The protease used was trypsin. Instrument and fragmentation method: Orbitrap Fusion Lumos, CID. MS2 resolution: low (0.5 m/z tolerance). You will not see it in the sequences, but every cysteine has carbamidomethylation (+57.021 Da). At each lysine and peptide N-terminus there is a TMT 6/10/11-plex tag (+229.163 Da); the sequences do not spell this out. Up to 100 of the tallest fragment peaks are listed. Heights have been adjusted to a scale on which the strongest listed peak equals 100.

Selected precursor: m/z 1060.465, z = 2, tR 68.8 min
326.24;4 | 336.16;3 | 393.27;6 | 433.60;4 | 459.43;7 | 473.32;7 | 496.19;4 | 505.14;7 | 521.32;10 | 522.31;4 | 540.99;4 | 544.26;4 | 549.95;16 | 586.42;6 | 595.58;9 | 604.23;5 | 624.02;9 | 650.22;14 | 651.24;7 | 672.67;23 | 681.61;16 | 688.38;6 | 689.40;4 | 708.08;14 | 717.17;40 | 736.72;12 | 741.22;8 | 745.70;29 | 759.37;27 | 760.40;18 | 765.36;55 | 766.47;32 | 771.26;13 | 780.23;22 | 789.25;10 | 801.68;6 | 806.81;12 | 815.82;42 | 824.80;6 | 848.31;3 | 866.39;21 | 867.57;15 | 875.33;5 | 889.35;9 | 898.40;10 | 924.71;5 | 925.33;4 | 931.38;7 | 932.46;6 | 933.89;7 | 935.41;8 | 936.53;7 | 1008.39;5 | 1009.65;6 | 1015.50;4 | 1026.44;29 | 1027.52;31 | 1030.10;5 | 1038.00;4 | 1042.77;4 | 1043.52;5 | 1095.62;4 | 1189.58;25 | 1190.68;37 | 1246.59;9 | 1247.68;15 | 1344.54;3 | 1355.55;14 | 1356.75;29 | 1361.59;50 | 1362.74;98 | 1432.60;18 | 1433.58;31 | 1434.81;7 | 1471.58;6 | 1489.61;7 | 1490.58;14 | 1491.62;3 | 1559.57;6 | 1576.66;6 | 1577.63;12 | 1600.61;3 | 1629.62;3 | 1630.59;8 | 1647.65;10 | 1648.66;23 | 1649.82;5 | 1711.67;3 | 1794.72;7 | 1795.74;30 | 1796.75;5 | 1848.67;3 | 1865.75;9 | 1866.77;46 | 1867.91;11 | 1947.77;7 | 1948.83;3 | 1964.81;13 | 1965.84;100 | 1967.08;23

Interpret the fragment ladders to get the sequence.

Precursor: m/z 1060.465; charge: 2+; neutral mass: 2118.915 Da.

Reading the y ions from the C-terminus, with water plus a proton (19.018) as the start:
y(n) 326.24: +307.22 = tentatively C(+57.02) + F, or C(+57.02) + M(+15.99), order unknown
y(n) 473.32: +147.08 = F
y(n) 544.26: +70.94 = A
y(n) 688.38: +144.12 = tentatively G + S, order unknown
y(n) 759.37: +70.99 = A
y(n) 931.38: +172.01 = tentatively A + T, or D + G, order unknown
y(n) 1355.55: +424.17 = a gap that this step does not resolve
Intact peptide (MH+) less the final y ion: 764.37 = a gap that this step does not resolve

b ladder as read from the N-terminus, with a proton (1.007) as the base:
b1 393.27: +392.26 = Y with the terminal +229.16
b2 521.32: +128.05 = Q
b3 650.22: +128.90 = E
b4 765.36: +115.14 = D
b5 866.39: +101.03 = T
b6 1026.44: +160.05 = C(+57.02)
b7 1189.58: +163.14 = Y
b8 1246.59: +57.01 = G
b9 1361.59: +115.00 = D
b10 1432.60: +71.01 = A
b11 1489.61: +57.01 = G
b12 1576.66: +87.05 = S
b13 1647.65: +70.99 = A
b14 1794.72: +147.07 = F
b15 1865.75: +71.03 = A
b16 1964.81: +99.06 = V
Last b ion to whole peptide (MH+, less water): 137.10 = H

The peptide that matches is YQEDTCYGDAGSAFAVH, with a calculated mass of 2118.916 Da.

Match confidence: 99%
Interpreted peaks:
y3 326.24
b1 393.27
y4 473.32
b2 521.32
b2 M+1 522.31
y5 544.26
b3 650.22
b3 M+1 651.24
y7 688.38
y8 759.37
b4 765.36
b4 M+1 766.47
b5-H2O 848.31
b5 866.39
y10 931.38
b6-H2O 1008.39
b6 1026.44
b7 1189.58
b8 1246.59
b9-NH3 1344.54
y13 1355.55
b9 1361.59
b10 1432.60
b11-H2O 1471.58
b11 1489.61
b12-NH3 1559.57
b12 1576.66
b13-H2O 1629.62
b13-NH3 1630.59
b13 1647.65
b14 1794.72
b15-NH3 1848.67
b15 1865.75
b16-NH3 1947.77
b16-NH3 M+1 1948.83
b16 1964.81